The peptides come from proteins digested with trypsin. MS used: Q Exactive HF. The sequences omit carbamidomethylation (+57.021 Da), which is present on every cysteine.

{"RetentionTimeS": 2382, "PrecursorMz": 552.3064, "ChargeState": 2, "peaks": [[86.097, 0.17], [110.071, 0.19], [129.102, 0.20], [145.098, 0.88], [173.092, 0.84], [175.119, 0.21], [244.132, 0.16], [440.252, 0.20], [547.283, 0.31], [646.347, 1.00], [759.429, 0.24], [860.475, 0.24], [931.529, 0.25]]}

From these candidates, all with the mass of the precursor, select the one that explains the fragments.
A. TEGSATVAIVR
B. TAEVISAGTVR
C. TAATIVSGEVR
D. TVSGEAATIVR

C; TAATIVSGEVR.

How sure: firm, 99%
Matched peaks: 86.097 -> imm L/I, 145.098 -> a2, 173.092 -> b2, 175.119 -> y1, 244.132 -> b3, 440.252 -> b5-H2O, 547.283 -> y5, 646.347 -> y6, 759.429 -> y7, 860.475 -> y8, 931.529 -> y9